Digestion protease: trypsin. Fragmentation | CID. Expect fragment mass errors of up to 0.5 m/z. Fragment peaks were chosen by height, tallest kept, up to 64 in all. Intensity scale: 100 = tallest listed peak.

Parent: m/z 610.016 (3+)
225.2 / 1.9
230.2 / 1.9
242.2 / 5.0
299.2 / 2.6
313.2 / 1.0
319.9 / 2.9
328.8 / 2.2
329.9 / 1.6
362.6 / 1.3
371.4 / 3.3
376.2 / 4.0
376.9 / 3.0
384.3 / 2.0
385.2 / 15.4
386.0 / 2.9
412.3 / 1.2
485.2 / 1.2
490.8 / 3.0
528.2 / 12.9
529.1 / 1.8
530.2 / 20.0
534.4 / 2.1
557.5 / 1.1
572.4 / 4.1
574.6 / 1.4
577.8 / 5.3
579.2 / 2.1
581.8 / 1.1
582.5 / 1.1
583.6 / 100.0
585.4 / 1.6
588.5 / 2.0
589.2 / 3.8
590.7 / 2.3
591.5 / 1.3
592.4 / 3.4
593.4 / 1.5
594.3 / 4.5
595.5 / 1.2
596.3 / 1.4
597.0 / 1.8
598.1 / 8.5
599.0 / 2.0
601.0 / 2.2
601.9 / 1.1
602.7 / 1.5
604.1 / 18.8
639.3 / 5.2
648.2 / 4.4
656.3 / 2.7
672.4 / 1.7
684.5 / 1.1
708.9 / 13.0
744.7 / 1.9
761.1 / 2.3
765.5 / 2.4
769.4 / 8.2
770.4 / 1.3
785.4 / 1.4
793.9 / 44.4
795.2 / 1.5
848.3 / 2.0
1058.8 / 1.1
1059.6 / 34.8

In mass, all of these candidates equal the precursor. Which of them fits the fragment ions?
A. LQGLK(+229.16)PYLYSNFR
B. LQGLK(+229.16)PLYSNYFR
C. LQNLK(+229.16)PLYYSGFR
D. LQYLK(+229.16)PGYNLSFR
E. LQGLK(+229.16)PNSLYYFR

Answer E: LQGLK(+229.16)PNSLYYFR. b and y ions matched to peaks: 10 for A, 14 for B, 2 for C, 4 for D and 18 for E.

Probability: 0.99
Peak assignments: y4 648.2, y8 1059.6, y8^2 530.2, y9^2 708.9, y10^2 765.5, y11^2 793.9, b2 242.2, b3 299.2, b5 769.4, b5^2 385.2, b7^2 490.8, b8^2 534.4, precursor-H2O^3 604.1, b5+i 770.4